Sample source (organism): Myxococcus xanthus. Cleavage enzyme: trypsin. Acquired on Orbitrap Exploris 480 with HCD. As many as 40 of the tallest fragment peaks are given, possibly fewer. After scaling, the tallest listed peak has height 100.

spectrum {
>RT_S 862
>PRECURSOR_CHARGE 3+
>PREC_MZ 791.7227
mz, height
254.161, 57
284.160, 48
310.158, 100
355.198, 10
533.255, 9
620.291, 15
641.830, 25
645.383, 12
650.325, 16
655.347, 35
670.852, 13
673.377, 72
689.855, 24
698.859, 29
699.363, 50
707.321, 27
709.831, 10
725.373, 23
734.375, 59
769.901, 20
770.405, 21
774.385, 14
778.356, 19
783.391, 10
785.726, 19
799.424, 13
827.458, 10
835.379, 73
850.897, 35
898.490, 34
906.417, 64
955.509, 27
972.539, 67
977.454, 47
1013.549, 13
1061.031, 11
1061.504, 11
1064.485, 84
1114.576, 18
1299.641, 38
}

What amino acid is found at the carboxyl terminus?
K = lysine.

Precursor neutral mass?
From (m/z − 1.00728) × 3 we get 2372.146 Da.

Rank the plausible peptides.
RPPPPGAPGAGK[Biotin]SAAGASSGAEEK (prob. 0.90)

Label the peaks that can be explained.
533.255 = y5 | 620.291 = y6 | 707.321 = y7 | 778.356 = y8 | 835.379 = y9 | 906.417 = y10 | 977.454 = y11 | 1064.485 = y12 | 709.831 = y13^2+ | 850.897 = y17^2+ | 254.161 = b2 | 673.377 = b7 | 827.458 = b9 | 898.490 = b10 | 955.509 = b11 | 655.347 = b12^2+ | 698.859 = b13^2+ | 734.375 = b14^2+ | 769.901 = b15^2+ | 689.855 = b13-18^2+ | 725.373 = b14-18^2+ | 645.383 = a7 | 785.726 = p-18^3+ | 770.405 = b15^2+ 13C